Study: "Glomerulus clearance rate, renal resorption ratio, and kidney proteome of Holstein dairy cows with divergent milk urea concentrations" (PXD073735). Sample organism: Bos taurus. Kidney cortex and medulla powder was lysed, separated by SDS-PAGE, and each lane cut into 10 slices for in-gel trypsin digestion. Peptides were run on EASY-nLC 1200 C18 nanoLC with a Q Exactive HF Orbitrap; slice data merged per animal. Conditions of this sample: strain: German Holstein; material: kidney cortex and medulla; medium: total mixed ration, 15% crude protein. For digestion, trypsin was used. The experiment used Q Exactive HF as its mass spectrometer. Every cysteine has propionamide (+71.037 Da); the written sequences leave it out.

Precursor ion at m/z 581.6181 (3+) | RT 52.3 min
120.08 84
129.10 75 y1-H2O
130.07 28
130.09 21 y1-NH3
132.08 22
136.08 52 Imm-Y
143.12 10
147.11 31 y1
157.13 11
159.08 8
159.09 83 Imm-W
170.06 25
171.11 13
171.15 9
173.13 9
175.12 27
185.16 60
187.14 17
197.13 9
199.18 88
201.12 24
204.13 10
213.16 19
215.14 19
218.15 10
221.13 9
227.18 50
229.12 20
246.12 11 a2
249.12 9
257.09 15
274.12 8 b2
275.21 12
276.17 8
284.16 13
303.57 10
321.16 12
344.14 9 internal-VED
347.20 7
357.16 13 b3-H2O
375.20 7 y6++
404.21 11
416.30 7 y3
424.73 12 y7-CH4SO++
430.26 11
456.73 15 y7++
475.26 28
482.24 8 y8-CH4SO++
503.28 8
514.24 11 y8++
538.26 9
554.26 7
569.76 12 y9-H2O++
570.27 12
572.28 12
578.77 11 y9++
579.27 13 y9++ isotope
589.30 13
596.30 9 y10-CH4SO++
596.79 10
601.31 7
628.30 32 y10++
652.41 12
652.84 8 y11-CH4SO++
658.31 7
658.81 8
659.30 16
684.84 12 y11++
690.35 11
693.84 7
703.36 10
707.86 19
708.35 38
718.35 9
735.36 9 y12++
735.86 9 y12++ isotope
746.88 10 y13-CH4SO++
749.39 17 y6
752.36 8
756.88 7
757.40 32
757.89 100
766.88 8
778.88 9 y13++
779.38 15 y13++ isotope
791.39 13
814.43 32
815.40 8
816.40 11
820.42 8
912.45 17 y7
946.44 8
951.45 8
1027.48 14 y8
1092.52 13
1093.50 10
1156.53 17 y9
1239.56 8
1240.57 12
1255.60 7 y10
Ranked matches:
1. WSTLVEDYGM(ox)ELRK	high
Explained intensity: 32%; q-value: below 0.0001; Source protein: 26S proteasome non-ATPase regulatory subunit 12 (PSMD12, Q2KJ25); Organism: Bos taurus; Order not shown by the fragments: G9-E11, L12-R13